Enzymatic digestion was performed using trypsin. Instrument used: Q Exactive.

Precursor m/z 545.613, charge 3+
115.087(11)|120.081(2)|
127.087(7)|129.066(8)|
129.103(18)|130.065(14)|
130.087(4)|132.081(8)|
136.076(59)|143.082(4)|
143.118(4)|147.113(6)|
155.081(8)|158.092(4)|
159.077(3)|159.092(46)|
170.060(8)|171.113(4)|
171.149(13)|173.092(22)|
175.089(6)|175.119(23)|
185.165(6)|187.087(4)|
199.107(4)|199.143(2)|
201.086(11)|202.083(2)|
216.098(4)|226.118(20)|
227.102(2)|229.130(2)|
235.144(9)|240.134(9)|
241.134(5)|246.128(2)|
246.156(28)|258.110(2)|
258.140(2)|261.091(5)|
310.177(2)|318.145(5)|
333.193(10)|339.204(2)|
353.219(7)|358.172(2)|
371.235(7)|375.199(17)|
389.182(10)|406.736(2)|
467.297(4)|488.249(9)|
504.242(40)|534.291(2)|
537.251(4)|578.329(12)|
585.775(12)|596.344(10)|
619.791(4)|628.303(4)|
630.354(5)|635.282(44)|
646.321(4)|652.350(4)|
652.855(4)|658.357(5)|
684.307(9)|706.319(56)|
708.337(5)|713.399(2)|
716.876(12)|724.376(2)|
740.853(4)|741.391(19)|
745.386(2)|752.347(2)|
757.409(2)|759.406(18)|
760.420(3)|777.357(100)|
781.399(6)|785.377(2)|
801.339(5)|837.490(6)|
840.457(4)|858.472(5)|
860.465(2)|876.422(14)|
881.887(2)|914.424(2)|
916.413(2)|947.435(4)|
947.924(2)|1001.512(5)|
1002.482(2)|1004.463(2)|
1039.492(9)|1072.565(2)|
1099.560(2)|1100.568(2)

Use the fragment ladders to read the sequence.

With m/z 545.613 and charge 3+, the precursor has a neutral mass of 1633.817 Da.

y ions read from the C-terminal end; the starting point is water plus a proton (19.018):
y1 175.119: +156.101 = R
y2 246.156: +71.037 = A
y3 375.199: +129.043 = E
y4 504.242: +129.043 = E
y5 635.282: +131.040 = M
y6 706.319: +71.037 = A
y7 777.357: +71.038 = A
y8 876.422: +99.065 = V
y9 1039.492: +163.070 = Y
From the final y ion to the full peptide (MH+): 595.33 = an unassigned stretch

b series, read from the N-terminus, beginning at a proton (1.007):
b? 596.344: +595.337 = an unassigned stretch
b? 759.406: +163.062 = Y
b? 858.472: +99.066 = V

That gives {595.337}YVAAMEEAR; these steps do not settle the rest.

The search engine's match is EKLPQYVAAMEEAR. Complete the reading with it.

- EKLPQ: calculated 595.333, observed 595.337
Peptide mass: 1633.813 Da (calculated).

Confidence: high, 99%
Fragment annotation:
ion	m/z
int(AA-CO)	115.087
Imm-Y	136.076
int(AA)	143.082
int(VA-CO)	143.118
y1-NH3	158.092
int(VA)	171.113
int(EA-CO)	173.092
y1	175.119
int(EA)	201.086
int(PQ)	226.118
y2-NH3	229.130
b2-H2O	240.134
y2	246.156
int(ME)	261.091
y5(2+)	318.145
int(LPQ)	339.204
b3-H2O	353.219
y3-NH3	358.172
y3	375.199
y7(2+)	389.182
int(KLPQ)	467.297
int(PQYV)	488.249
y4	504.242
b5-H2O	578.329
b5	596.344
y5	635.282
y6	706.319
b6-H2O	741.391
b6	759.406
y7	777.357
b7-H2O	840.457
b7	858.472
y8	876.422
y9	1039.492